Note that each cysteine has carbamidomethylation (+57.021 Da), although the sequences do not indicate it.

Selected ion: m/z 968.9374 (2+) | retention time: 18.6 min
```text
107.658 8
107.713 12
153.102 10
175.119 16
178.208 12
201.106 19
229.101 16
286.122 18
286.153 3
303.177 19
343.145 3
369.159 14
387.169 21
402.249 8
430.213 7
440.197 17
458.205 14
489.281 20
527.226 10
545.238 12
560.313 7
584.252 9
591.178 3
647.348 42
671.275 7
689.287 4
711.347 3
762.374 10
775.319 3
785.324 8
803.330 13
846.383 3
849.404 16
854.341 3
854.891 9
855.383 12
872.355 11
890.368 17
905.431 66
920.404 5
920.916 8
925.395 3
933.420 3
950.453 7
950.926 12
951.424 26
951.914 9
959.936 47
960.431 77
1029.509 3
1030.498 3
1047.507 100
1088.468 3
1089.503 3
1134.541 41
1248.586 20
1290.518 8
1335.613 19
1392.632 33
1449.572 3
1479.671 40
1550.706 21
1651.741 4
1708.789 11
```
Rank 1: PMGTASGSNSPTSDSASVQR
ID confidence: very strong
Chemical formula: C75H125N25O33S
Error: +0.5 ppm
Intensity explained: 82%
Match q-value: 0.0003
Cleavage: one end was not made by the enzyme
Peak annotations:
```text
107.658 8 unassigned
107.713 12 unassigned
153.102 10 unassigned
175.119 16 y1
178.208 12 unassigned
201.106 19 a2
229.101 16 b2
286.122 18 b3
286.153 3 y2-NH3
303.177 19 y2
343.145 3 unassigned
369.159 14 b4-H2O
387.169 21 b4
402.249 8 y3
430.213 7 a5
440.197 17 b5-H2O
458.205 14 b5
489.281 20 y4
527.226 10 b6-H2O
545.238 12 b6
560.313 7 y5
584.252 9 b7-H2O
591.178 3 unassigned
647.348 42 y6
671.275 7 b8-H2O
689.287 4 b8
711.347 3 unassigned
762.374 10 y7
775.319 3 unassigned
785.324 8 b9-H2O
803.330 13 b9
846.383 3 y18-NH3++
849.404 16 y8
854.341 3 unassigned
854.891 9 y18++
855.383 12 y18++ 13C
872.355 11 b10-H2O
890.368 17 b10
905.431 66 unassigned
920.404 5 y19++
920.916 8 y19++ 13C
925.395 3 unassigned
933.420 3 y9-NH3
950.453 7 y9
950.926 12 unassigned
951.424 26 unassigned
951.914 9 unassigned
959.936 47 precursor-H2O++
960.431 77 precursor-NH3++
1029.509 3 unassigned
1030.498 3 unassigned
1047.507 100 y10
1088.468 3 b12
1089.503 3 unassigned
1134.541 41 y11
1248.586 20 y12
1290.518 8 b14
1335.613 19 y13
1392.632 33 y14
1449.572 3 unassigned
1479.671 40 y15
1550.706 21 y16
1651.741 4 y17
1708.789 11 y18
```

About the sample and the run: The sample: run type: standard; material: synthetic tryptic peptide pool. For these measurements the instrument was Orbitrap Fusion ETD and fragmentation was done by HCD. These are synthetic peptides, not a digest.